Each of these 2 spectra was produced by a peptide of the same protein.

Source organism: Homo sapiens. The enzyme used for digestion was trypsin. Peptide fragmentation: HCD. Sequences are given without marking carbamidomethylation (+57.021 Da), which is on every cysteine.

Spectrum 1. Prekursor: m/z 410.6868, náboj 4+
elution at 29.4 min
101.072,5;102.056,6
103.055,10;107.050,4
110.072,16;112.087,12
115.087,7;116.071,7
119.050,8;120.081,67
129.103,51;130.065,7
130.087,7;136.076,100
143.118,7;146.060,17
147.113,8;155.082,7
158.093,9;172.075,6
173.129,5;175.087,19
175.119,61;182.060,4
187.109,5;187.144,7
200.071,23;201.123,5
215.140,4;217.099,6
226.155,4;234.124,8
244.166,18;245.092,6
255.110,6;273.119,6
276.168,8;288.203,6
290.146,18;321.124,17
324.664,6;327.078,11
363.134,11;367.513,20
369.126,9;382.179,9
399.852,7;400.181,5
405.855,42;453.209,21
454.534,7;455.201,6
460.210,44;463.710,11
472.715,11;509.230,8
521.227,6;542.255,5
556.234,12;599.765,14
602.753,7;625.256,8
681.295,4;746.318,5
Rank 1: NFYDRYRGDYDR (near certain, 99%)
Fragment assignments: 175.119 is y1; 290.146 is y2; 453.209 is y3; 625.256 is y5; 472.715 is y7++; 367.513 is y8+++; 405.855 is y9+++; 460.210 is y10+++; 509.230 is y11+++; 158.093 is y1-NH3; 273.119 is y2-NH3; 382.179 is y6-H2O++; 463.710 is y7-H2O++; 542.255 is y8-NH3++; 599.765 is y9-NH3++; 681.295 is y10-NH3++; 245.092 is b2-NH3; 234.124 is a2; 112.087 is Imm-R-NH3; 120.081 is Imm-F; 136.076 is Imm-Y

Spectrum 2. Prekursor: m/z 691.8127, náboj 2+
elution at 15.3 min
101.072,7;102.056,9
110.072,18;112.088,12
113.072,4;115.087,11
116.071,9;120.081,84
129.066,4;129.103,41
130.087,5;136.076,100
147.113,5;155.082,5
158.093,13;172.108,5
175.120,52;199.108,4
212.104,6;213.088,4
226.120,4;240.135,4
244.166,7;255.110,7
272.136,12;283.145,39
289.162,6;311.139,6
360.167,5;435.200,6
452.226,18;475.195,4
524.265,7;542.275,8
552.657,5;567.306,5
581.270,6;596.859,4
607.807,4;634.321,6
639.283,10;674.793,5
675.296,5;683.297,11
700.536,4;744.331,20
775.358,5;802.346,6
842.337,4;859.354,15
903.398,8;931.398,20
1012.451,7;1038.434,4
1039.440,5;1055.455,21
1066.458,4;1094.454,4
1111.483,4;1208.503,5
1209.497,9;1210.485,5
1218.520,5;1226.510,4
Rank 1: FYGRDYEYNR (near certain, 99%)
Fragment assignments: 175.120 is y1; 289.162 is y2; 452.226 is y3; 581.270 is y4; 744.331 is y5; 859.354 is y6; 311.139 is b2; 524.265 is b4; 639.283 is b5; 802.346 is b6; 931.398 is b7; 1094.454 is b8; 1208.503 is b9; 158.093 is y1-NH3; 272.136 is y2-NH3; 435.200 is y3-NH3; 842.337 is y6-NH3; 1055.455 is y8-NH3; 1218.520 is y9-NH3; 283.145 is a2; 903.398 is a7; 1066.458 is a8; 683.297 is parent-NH3++; 102.056 is Imm-E; 112.088 is Imm-R-NH3; 120.081 is Imm-F; 136.076 is Imm-Y

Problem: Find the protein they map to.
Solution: Heterogeneous nuclear ribonucleoprotein U-like protein 2 (HNRNPUL2, Q1KMD3).

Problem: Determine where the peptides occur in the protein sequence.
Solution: NFYDRYRGDYDR (689-700), FYGRDYEYNR (701-710).

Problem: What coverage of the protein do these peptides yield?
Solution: 22/747 residues (3%).